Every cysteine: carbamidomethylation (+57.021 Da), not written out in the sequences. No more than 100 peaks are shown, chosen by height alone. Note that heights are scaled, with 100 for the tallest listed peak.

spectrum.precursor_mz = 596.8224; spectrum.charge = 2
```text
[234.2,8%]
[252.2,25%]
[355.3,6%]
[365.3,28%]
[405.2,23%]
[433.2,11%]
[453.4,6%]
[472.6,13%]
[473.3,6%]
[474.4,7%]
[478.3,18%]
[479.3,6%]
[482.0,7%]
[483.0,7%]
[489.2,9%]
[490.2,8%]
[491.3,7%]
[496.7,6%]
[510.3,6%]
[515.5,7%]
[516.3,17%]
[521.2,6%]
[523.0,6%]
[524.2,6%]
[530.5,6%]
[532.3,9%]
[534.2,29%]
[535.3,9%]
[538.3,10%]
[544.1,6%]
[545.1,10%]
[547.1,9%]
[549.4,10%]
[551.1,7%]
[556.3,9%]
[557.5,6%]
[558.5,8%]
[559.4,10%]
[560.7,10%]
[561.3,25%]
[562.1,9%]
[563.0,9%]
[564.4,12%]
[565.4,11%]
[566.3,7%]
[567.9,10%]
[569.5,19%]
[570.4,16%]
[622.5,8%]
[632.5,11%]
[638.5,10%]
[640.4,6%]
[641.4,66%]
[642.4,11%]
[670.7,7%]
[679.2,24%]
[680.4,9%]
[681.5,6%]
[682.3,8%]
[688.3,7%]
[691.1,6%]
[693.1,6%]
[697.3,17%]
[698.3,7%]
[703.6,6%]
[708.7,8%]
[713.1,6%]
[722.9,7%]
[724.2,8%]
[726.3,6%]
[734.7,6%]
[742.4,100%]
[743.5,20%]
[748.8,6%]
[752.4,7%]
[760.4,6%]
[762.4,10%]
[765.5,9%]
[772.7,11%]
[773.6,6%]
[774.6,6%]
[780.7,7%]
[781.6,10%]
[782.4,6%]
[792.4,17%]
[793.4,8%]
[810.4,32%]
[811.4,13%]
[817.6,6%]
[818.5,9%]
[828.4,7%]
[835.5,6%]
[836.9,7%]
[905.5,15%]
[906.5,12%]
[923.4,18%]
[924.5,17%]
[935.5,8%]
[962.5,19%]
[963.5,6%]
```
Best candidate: ETGYTYILPK[Label:13C(6)15N(2)] - 99%
Modifications: a heavy SILAC label on K10
Precursor mass error: +3.0 ppm
Explained intensity: 41%
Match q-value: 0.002
Protein's organism: Homo sapiens
Precursor neutral mass: 1191.630 Da
Stretches of unproven order: P9-K10
Peak assignments:
252.2: y2+
365.3: y3+
478.3: y4+
641.4: y5+
742.4: y6+
905.5: y7+
962.5: y8+
532.3: y9++
828.4: b7+
234.2: y2-H2O+
433.2: b4-H2O+
534.2: b5-H2O+
697.3: b6-H2O+
810.4: b7-H2O+
923.4: b8-H2O+
479.3: y4+ iso1
535.3: b5-H2O+ iso1
642.4: y5+ iso1
698.3: b6-H2O+ iso1
743.5: y6+ iso1
811.4: b7-H2O+ iso1
963.5: y8+ iso1

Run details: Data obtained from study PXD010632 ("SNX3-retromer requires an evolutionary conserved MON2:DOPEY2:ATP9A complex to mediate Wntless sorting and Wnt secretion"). This one is from Homo sapiens. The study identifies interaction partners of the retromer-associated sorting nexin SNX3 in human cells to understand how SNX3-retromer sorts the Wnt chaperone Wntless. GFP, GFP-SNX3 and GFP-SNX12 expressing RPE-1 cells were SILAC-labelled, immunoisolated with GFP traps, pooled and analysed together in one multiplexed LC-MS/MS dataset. Sample conditions: strain: RPE-1; material: cell lysate; extract: GFP nanotrap immunoprecipitation; silac channels: GFP (light), GFP-SNX3 (medium), GFP-SNX12 (heavy). The proteins underwent trypsin digestion. Instrument used: LTQ Orbitrap Velos. Fragmentation used: CID. Fragments were measured at unit resolution, so match them within 0.5 m/z.